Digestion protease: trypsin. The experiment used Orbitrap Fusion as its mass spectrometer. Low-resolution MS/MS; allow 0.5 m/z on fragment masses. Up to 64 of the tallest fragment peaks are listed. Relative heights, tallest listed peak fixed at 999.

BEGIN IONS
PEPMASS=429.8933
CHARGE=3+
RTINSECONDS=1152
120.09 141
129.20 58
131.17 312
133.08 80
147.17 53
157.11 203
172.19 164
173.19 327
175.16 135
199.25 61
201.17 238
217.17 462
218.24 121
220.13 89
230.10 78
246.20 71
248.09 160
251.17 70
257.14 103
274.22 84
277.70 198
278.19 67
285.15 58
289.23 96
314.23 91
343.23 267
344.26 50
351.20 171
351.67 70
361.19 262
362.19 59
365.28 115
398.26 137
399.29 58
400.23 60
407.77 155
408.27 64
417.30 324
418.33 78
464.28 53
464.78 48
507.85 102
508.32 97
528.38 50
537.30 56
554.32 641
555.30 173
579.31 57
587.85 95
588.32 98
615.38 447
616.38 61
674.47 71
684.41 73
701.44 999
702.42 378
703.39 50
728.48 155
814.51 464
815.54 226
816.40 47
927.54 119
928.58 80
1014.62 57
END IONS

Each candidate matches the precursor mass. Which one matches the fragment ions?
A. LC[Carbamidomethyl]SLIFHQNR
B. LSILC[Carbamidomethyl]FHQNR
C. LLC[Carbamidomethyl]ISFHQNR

Choice A, LC[Carbamidomethyl]SLIFHQNR. b and y ions matched to peaks: 16 for A, 10 for B and 8 for C.

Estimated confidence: high, 99%
Assigned peaks:
- 120.09: F immonium
- 157.11: y1-H2O
- 175.16: y1
- 246.20: a2
- 274.22: b2
- 277.70: y4^2+
- 289.23: y2
- 343.23: b3-H2O
- 351.20: y5^2+
- 361.19: b3
- 362.19: b3 isotope
- 400.23: y3-NH3
- 407.77: y6^2+
- 417.30: y3
- 418.33: y3 isotope
- 464.28: y7^2+
- 507.85: y8^2+
- 537.30: y4-NH3
- 554.32: y4
- 555.30: y4 isotope
- 587.85: y9^2+
- 684.41: y5-NH3
- 701.44: y5
- 702.42: y5 isotope
- 814.51: y6
- 815.54: y6 isotope
- 927.54: y7
- 928.58: y7 isotope
- 1014.62: y8